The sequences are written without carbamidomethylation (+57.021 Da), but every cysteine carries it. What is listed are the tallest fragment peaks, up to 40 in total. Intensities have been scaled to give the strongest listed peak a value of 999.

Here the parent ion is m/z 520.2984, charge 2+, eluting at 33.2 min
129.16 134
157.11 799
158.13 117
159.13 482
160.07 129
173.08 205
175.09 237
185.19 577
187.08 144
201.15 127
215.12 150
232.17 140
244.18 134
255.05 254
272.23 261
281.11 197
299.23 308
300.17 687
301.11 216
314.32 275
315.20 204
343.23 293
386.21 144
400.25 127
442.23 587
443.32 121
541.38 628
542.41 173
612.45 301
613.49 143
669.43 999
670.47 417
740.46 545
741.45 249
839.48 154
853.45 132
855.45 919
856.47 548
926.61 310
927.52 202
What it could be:
1. LADAGAVVAPR	0.99
PTMs: none
Share of listed intensity explained: 71%
Bonds covered: 9 of 10
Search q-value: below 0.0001
Organism: Mycolicibacterium smegmatis
Precursor neutral mass: 1038.582 Da
Order not shown by the fragments: A9-P10
What each peak is:
129.16 134 ?
157.11 799 a2
158.13 117 ?
159.13 482 ?
160.07 129 ?
173.08 205 ?
175.09 237 y1
185.19 577 b2
187.08 144 ?
201.15 127 ?
215.12 150 ?
232.17 140 ?
244.18 134 ?
255.05 254 ?
272.23 261 y2 or a3
281.11 197 ?
299.23 308 ?
300.17 687 b3
301.11 216 ?
314.32 275 ?
315.20 204 ?
343.23 293 y3
386.21 144 ?
400.25 127 a5
442.23 587 y4
443.32 121 y4 13C
541.38 628 y5
542.41 173 y5 13C
612.45 301 y6
613.49 143 y6 13C
669.43 999 y7
670.47 417 y7 13C
740.46 545 y8
741.45 249 y8 13C
839.48 154 ?
853.45 132 ?
855.45 919 y9
856.47 548 y9 13C
926.61 310 y10
927.52 202 y10 13C

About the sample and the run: The origin of the sample is Mycolicibacterium smegmatis. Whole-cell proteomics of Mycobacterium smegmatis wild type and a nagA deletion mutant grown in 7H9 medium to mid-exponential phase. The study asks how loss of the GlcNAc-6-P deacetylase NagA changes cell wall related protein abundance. Sample conditions: material: whole cells; medium: Middlebrook 7H9; time: mid-exponential phase (OD600 0.8); genotype: wild type. Proteins were cut into peptides with trypsin. Acquisition was done on Orbitrap Fusion. MS2 resolution: low (0.5 m/z tolerance).